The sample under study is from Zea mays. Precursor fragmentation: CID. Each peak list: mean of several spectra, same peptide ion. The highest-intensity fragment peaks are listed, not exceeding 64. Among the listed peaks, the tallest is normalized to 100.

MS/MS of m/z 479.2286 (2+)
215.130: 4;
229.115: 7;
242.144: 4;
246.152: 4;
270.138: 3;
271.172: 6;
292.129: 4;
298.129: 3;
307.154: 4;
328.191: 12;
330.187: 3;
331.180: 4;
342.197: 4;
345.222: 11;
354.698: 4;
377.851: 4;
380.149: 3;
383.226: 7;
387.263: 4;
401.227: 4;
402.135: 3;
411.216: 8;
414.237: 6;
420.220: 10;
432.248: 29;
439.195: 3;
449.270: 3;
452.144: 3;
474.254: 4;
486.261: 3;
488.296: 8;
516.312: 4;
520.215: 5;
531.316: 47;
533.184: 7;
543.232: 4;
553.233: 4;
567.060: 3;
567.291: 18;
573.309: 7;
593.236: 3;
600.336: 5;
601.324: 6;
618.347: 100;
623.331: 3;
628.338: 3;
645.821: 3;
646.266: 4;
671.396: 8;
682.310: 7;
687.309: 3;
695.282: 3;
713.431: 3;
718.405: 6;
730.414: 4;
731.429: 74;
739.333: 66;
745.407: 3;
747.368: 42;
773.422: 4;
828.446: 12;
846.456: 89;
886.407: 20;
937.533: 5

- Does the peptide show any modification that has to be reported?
  Yes. Mods: carbamidomethylation on C6.

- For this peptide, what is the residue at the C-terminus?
  K, that is, lysine.

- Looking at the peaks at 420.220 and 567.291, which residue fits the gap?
  The match is phenylalanine (F): gap 147.071, residue mass 147.068.

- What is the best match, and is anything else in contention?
  AFGDFC[+57.0215]LK, probability 99%

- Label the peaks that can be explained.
  420.220 is y3, 567.291 is y4, 682.310 is y5, 739.333 is y6, 886.407 is y7, 520.215 is b5-H2O

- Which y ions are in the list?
  y3, y4, y5, y6 and y7.